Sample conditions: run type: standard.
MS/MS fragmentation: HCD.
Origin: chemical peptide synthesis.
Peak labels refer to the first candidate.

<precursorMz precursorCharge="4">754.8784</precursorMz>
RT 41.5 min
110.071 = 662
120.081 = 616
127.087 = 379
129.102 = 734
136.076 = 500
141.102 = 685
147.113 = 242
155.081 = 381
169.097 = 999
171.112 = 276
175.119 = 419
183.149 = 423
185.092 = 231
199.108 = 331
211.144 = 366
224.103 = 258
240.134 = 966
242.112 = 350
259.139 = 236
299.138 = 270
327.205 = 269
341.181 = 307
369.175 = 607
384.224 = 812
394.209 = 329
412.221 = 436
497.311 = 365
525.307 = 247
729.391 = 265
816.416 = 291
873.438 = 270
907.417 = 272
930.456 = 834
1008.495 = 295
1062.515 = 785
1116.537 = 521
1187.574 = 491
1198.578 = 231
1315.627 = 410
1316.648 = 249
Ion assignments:
PA internal: 169.097
PAA internal: 240.134
y9: 930.456
a5: 384.224
y19++: 1062.515
y1-H2O: 129.102
PA-CO internal: 141.102
H immonium: 110.071
PAAE internal: 369.175
y10: 1116.537
y11: 1187.574
b5: 412.221
LP-CO internal: 183.149
y12: 1315.627
b2: 155.081
a2: 127.087
LP internal: 211.144
a6: 497.311
b3: 242.112
PT internal: 199.108
b5-H2O: 394.209
y7: 816.416
GI internal: 171.112
y8: 873.438
b4: 299.138
b3-H2O: 224.103
b6: 525.307
y1: 147.113
PS internal: 185.092
Assignment: GPSGILPAAEPTIC[+57.0215]SLHQAWGGPGC[+57.0215]RAQK
Match confidence: 0.90
Monoisotopic mass: 3015.4807 Da; Mass error: +1.2 ppm; Explained intensity: 79%; Residues whose order the peaks leave open: G1-P2, P7-E10, P11-H17, P23-Q28